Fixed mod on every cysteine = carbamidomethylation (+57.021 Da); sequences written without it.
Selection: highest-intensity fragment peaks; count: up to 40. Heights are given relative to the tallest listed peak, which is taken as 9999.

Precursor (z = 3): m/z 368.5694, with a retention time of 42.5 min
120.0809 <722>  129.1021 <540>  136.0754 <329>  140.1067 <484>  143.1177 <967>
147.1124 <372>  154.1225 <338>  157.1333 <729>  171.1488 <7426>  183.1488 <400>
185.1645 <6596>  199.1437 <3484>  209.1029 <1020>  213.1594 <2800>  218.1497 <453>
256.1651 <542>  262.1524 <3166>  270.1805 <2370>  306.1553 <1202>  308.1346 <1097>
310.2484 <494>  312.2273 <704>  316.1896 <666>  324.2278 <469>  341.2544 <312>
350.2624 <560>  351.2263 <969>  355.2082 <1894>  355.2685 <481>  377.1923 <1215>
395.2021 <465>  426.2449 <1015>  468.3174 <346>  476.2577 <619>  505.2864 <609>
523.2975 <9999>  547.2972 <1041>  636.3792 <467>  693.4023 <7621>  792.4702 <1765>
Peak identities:
147.1124: y1
218.1497: y2
355.2082: y3
426.2449: y4
523.2975: y5
262.1524: y5++
636.3792: y6
693.4023: y7
792.4702: y8
199.1437: b2
312.2273: b3
468.3174: b5
129.1021: y1-H2O
171.1488: a2
185.1645: int. VL-CO
209.1029: int. AH
213.1594: int. VL
270.1805: int. LVG
306.1553: int. PAH
377.1923: int. PAHA
Possible identities:
  VVLVGLPAHAK, very high
Modified residues: none | Chemical formula: C52H90N14O12 | Error: +0.1 ppm | Measured neutral mass: 1102.686 Da

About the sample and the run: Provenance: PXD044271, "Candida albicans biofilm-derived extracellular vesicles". Source organism: Candida albicans. The sample: strain: SC5314; material: biofilm-derived extracellular vesicles; medium: RPMI 1640 with HEPES; time: 48 h biofilm growth. The peptides result from digestion with trypsin. Which instrument? Q Exactive HF.